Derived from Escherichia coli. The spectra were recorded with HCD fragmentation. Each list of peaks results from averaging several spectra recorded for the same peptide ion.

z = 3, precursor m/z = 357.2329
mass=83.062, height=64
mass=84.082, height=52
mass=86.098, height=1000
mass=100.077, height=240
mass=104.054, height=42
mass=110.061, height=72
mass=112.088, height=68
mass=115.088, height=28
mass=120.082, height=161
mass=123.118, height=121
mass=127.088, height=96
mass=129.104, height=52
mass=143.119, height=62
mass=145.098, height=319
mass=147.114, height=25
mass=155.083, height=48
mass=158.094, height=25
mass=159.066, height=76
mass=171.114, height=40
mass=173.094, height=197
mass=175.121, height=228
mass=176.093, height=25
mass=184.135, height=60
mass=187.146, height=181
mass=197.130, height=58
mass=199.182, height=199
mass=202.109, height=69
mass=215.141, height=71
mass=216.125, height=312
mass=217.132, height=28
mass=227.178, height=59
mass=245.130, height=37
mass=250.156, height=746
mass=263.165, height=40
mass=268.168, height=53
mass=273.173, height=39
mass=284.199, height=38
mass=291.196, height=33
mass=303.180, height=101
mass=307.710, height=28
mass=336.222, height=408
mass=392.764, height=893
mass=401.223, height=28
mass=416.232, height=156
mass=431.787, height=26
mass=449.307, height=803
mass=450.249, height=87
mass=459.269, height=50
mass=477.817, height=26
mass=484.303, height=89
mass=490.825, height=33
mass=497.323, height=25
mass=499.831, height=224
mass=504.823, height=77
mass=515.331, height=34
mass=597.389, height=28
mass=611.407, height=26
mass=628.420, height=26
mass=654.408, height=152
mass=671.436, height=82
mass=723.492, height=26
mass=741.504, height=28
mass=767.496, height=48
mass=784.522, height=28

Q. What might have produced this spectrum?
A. ATIRLLVQR
Probability correct: 0.98
Close rivals: none

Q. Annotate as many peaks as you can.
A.
immonium L/I	86.10
immonium R-NH3	112.09
a2+	145.10
b2-H2O+	155.08
y1-NH3+	158.09
b2+	173.09
y1+	175.12
internal TI-CO	187.15
internal TI-H2O	197.13
internal LL-CO	199.18
internal TI	215.14
internal LL	227.18
b3-H2O+	268.17
y2+	303.18
y6++	392.76
y7++	449.31
y8-H2O++	490.83
y4-H2O+	497.32
y8++	499.83
y4+	515.33
y5+	628.42
y6+	784.52

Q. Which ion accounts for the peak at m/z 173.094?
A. You are looking at b2+ at m/z 173.094, which corresponds to the first 2 residues (AT), charge 1+.

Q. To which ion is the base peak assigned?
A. That's immonium L/I at m/z 86.098, in other words the immonium ion of leucine or isoleucine.

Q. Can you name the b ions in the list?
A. b2.